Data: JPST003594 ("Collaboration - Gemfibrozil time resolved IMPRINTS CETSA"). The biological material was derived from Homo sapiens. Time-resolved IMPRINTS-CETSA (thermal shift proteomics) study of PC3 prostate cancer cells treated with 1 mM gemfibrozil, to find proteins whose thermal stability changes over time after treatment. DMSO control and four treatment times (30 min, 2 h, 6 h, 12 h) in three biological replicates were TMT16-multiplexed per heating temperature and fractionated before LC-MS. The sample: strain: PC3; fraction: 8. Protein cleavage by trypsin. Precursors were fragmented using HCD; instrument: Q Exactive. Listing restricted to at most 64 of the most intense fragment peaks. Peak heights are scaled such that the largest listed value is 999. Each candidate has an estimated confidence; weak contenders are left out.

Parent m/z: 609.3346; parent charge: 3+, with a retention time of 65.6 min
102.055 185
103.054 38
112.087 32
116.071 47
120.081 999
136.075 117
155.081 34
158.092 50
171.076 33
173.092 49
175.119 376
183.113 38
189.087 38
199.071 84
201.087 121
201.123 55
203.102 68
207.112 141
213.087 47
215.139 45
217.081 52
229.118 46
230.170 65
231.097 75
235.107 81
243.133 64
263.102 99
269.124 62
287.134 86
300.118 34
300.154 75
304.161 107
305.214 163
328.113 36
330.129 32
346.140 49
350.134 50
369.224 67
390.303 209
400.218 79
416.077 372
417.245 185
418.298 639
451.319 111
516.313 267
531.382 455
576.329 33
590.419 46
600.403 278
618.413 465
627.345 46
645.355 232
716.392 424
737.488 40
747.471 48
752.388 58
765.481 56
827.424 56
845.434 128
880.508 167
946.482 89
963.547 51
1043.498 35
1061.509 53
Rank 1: [TMTpro]-ILSFDTEAEVLER
Match probability: 99%
PTMs: a TMTpro tag on the N-terminus; Backbone bonds with an ion: 12 of 12; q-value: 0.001; Protein: 4-trimethylaminobutyraldehyde dehydrogenase (ALDH9A1, P49189); Protein positions: 399-411; Peptide ends: one end was not made by the enzyme; Order taken from the database: none
Peak identities:
102.055 185 imm. E
103.054 38 n/a
112.087 32 imm. R-NH3
116.071 47 n/a
120.081 999 imm. F
136.075 117 n/a
155.081 34 n/a
158.092 50 y1-NH3
171.076 33 n/a
173.092 49 EA-CO internal
175.119 376 y1
183.113 38 LS-H2O internal
189.087 38 DT-CO internal
199.071 84 DT-H2O internal
201.087 121 EA internal
201.123 55 LS internal
203.102 68 TE-CO internal
207.112 141 SF-CO internal
213.087 47 TE-H2O internal
215.139 45 LE-CO internal
217.081 52 DT internal
229.118 46 EV internal
230.170 65 n/a
231.097 75 TE internal
235.107 81 SF internal
243.133 64 LE internal
263.102 99 FD internal
269.124 62 n/a
287.134 86 y2-NH3
300.118 34 n/a
300.154 75 AEV internal
304.161 107 y2
305.214 163 intact tag
328.113 36 n/a
330.129 32 EAE internal
346.140 49 n/a
350.134 50 SFD internal
369.224 67 n/a
390.303 209 a1
400.218 79 y3-NH3
416.077 372 n/a
417.245 185 y3
418.298 639 b1
451.319 111 n/a
516.313 267 y4
531.382 455 b2
576.329 33 n/a
590.419 46 a3
600.403 278 b3-H2O
618.413 465 b3
627.345 46 y5-H2O
645.355 232 y5
716.392 424 y6
737.488 40 a4
747.471 48 b4-H2O
752.388 58 n/a
765.481 56 b4
827.424 56 y7-H2O
845.434 128 y7
880.508 167 b5
946.482 89 y8
963.547 51 b6-H2O
1043.498 35 y9-H2O
1061.509 53 y9